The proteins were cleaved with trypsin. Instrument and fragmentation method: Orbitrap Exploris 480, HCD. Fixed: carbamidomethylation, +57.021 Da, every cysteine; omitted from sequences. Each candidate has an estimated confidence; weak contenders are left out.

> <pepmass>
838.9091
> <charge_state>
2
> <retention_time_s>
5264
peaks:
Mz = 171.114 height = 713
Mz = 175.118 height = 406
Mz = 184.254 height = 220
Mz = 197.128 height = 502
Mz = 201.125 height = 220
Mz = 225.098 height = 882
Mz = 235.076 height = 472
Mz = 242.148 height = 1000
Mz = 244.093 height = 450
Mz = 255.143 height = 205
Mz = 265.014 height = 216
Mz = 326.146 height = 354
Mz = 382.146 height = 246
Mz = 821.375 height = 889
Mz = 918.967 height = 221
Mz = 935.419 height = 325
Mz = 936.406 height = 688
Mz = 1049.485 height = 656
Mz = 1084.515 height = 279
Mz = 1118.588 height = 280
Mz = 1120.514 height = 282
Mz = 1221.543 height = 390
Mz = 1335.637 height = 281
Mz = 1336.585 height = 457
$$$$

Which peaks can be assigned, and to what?
175.118: y(1)+ +R, 821.375: y(7)+, 936.406: y(8)+ +N[Deamidated], 1049.485: y(9)+ +L, 1120.514: y(10)+ +A, 1336.585: y(12)+ +DT, 171.114: b(2)+ +GL, 242.148: b(3)+ +A, 255.143: y(2)-NH3+

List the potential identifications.
1) GLAVDTALN[Deamidated]SGEEFPR (almost certain)

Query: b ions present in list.
b2 and b3.

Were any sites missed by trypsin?
Missed sites: 0.

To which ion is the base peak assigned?
You are looking at b(3)+ at m/z 242.148, which corresponds to the first 3 residues (GLA), charge 1+.